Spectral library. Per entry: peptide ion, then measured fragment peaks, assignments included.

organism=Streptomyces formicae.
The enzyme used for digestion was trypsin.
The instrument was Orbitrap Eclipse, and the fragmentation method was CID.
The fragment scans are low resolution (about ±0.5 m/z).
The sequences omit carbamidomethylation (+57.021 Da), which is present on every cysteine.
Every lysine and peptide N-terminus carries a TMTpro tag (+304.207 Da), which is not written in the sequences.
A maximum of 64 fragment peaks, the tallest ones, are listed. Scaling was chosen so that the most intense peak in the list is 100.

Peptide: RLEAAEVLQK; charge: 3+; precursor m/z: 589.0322
290.13|6.2 <y2^2>
317.16|9.7
352.24|11.0 <b3^2>
388.29|11.7
409.23|7.9
451.31|66.1 <y1>
458.75|9.1
459.27|6.9
460.22|6.3
460.87|8.6 <y5^2>
473.80|7.3
477.76|7.5
487.76|69.5 <b6^2>
488.38|25.9
489.29|14.3
508.34|18.7
515.27|21.3
515.80|26.7
523.30|13.8
528.26|9.0 <b7-H2O^2>
528.75|62.6
537.34|100.0 <b7^2>
537.92|27.3
547.26|8.6
553.98|13.6
561.32|11.3 <y2-H2O>
562.43|33.1
568.23|8.6
571.28|11.4
577.32|13.5
579.44|55.0 <y2>
579.92|19.8
580.41|35.7
583.31|37.0 <precursor-H2O^3>
593.88|11.3 <b8^2>
645.34|14.0
657.91|48.8 <b9^2>
658.46|22.0
667.29|6.1
670.40|6.7
692.45|36.1 <y3>
693.55|8.8 <y3 iso1>
768.46|9.4
791.47|15.7 <y4>
794.63|7.3
802.97|76.2
803.48|78.3
803.95|55.1
804.44|76.6
804.96|36.7
805.39|37.4
805.93|60.1
806.48|16.2
817.44|9.5
817.93|14.2
818.46|7.6
860.50|11.6
864.47|8.0
931.51|7.5
974.54|11.3 <b6>
977.52|14.4
1073.56|17.1 <b7>
1074.61|7.3 <b7 iso1>
1186.71|9.5 <b8>
Confidence: near certain

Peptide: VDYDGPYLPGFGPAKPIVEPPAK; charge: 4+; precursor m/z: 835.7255
310.15|3.6
358.69|33.3 <y4^2>
359.19|11.2
451.25|3.7 <y1>
480.25|9.8
480.79|5.3
522.43|4.0 <y2>
543.82|4.3
557.79|10.7 <b7^2>
558.42|7.6
578.07|3.5 <y8^2>
585.94|15.4 <y11^3>
601.53|4.1
604.69|6.4
614.31|18.3 <b8^2>
614.78|11.6
619.44|10.4 <y3>
688.33|4.5
688.88|12.4
699.35|4.3
699.85|4.0
705.37|100.0 <y15^3>
706.30|5.4
716.49|20.5 <y4>
717.46|7.7 <y4 iso1>
729.62|13.7
746.86|4.2
747.36|10.7
747.82|4.3
764.92|6.4 <b11^2>
765.37|5.8
793.34|3.9 <b12^2>
793.88|7.1
794.72|4.4
814.91|4.0
854.41|6.5 <b5>
878.04|19.7
878.55|10.8 <y11^2>
879.01|6.8
906.55|18.6
907.03|20.8 <y12^2>
907.58|6.1
1057.11|39.3 <y15^2>
1057.61|43.0 <y7>
1058.10|19.6
1058.62|3.2
1093.56|10.7
1094.07|12.7 <b15^2>
1094.58|3.9
1096.57|3.8 <b7-H2O>
1114.48|10.2 <b7>
1115.46|5.2 <b7 iso1>
1154.74|18.1 <y8>
1155.78|5.8 <y8 iso1>
1225.67|4.2
1227.59|46.9 <b8>
1228.63|33.7 <b8 iso1>
1229.64|7.1
1248.24|4.3 <b18^2>
1248.77|4.4
1312.69|23.7
1313.20|41.0 <b19^2>
1313.68|29.0
1394.76|4.4
Confidence: near certain

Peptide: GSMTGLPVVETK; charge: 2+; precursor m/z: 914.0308
362.20|2.9 <b1>
449.27|3.5 <b2>
451.26|10.8 <y1>
552.41|21.8 <y2>
580.21|5.3 <b3>
580.53|2.2
620.37|2.1
637.49|2.1
663.38|3.8
681.38|34.9 <y3 or b4>
682.30|2.3
733.49|2.8 <y11^2>
738.38|20.3 <b5>
761.97|2.7
762.32|2.2
780.46|23.4 <y4>
781.47|2.3 <y4 iso1>
812.38|4.0
823.50|13.5 <a6>
851.45|100.0 <b6>
852.58|6.1 <b6 iso1>
853.49|3.2
878.96|8.6
879.51|3.0 <y5>
880.30|2.4
887.77|2.1
891.94|7.4
892.51|2.3
895.94|5.4
896.49|4.8
899.88|2.5
905.08|9.9 <precursor-H2O^2>
958.50|3.8 <y6-H2O>
975.48|3.2
976.61|99.9 <y6>
977.54|11.8 <y6 iso1>
1047.67|23.6 <b8>
1048.51|3.5 <b8 iso1>
1089.66|7.6 <y7>
1146.64|37.5 <y8>
1147.58|3.8 <y8 iso1>
1159.88|2.0
1160.37|2.1
1247.68|12.9 <y9>
1275.62|18.7 <b10>
1276.70|3.7 <b10 iso1>
1376.65|8.6 <b11>
1377.02|2.7
1378.80|5.8 <y10>
1465.82|5.0 <y11>
1522.95|2.8
1594.93|2.2
1595.89|3.3
1597.81|8.5
1648.74|2.1
1665.92|7.4
1666.85|30.1
1667.86|14.2
1668.91|10.2
1669.87|25.1
1670.88|17.9
1671.89|21.8
1672.92|8.7
1673.85|2.1
Confidence: near certain

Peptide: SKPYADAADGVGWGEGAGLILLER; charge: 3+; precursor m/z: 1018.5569
635.89|46.3 <b6^2>
636.38|29.1
671.40|13.7 <b7^2>
706.84|17.7 <b8^2>
764.40|67.3 <y15^2 or b9^2>
765.00|100.0
792.86|27.2 <b10^2>
793.37|35.3
793.93|11.7
813.54|18.1 <y7>
828.41|11.6
829.02|20.1
842.41|49.0
842.92|60.5 <b11^2>
843.48|13.4
870.92|37.6 <b12^2>
871.42|36.6
871.99|26.5
941.62|36.3 <y9>
942.65|33.6
949.96|13.9
950.45|18.4 <y19^2>
957.84|12.8
958.42|35.3
963.99|19.6
964.44|27.5 <b13^2>
966.42|20.6
970.11|16.0
983.39|19.1
983.96|29.4
986.69|25.5
987.26|18.6
991.61|11.3
993.04|25.0
999.91|20.6
1000.72|29.9
1001.18|26.3
1057.63|25.8
1070.60|11.6 <y10>
1121.54|17.0 <b17^2>
1127.64|57.5 <y11>
1128.65|41.3 <y11 iso1>
1206.57|17.0 <b19^2>
1207.06|12.2
1263.26|29.5
1313.71|19.4 <y12>
1314.71|18.0 <y12 iso1>
1319.68|13.0 <b21^2>
1370.74|77.9 <y13>
1371.74|71.8 <y13 iso1>
1372.76|13.2
1447.74|31.2
1448.23|45.9
1448.71|33.1
1449.21|32.6
1449.67|18.8
1450.17|18.7
1450.72|26.2
1451.31|13.1
1526.84|50.7 <y15>
1527.80|73.5 <b9>
1528.81|25.2 <b9 iso1>
1783.87|12.6 <y18>
1784.88|22.4
Confidence: near certain

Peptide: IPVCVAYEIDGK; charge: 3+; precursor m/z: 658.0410
293.05|9.3
364.18|7.1
388.30|7.8
391.68|4.7
418.29|37.7 <b1>
419.26|9.3 <b1 iso1>
437.27|11.5 <b5^2>
437.75|7.1
450.28|5.8
451.33|43.3 <y1>
452.26|4.8 <y1 iso1>
472.75|41.1 <b6^2>
473.24|23.4
508.32|100.0 <y2>
509.27|23.8 <y2 iso1>
514.72|4.2 <y6^2>
515.26|5.2
553.88|6.1
554.30|49.2 <b7^2>
554.79|40.8
555.27|13.6
578.34|5.8
579.37|20.8
605.43|11.8 <y3-H2O>
614.37|5.3 <b3>
618.23|6.6
618.80|69.7 <b8^2>
619.36|78.0
619.90|23.4
623.37|89.7 <y3>
624.34|35.1 <y3 iso1>
625.37|5.7
649.38|11.8
650.42|10.0
667.34|5.3
675.35|38.0 <b9^2>
675.98|79.9
692.42|4.4
718.43|10.5 <y4-H2O>
719.41|4.8
733.34|4.3
736.45|25.8 <y4>
737.42|21.5
738.38|9.4
761.34|7.4
761.84|17.7 <b11^2>
762.44|11.3
763.42|5.0
774.45|4.9 <b4>
808.33|7.7
819.35|5.2
820.34|5.5
865.48|10.9 <y5>
866.49|11.4
873.52|15.9 <b5>
874.52|9.9 <b5 iso1>
892.55|6.2
929.41|4.5
944.56|25.0 <b6>
945.50|18.7 <b6 iso1>
1047.39|12.2
1048.41|16.1
1049.34|4.7
1107.61|7.4 <b7>
Confidence: near certain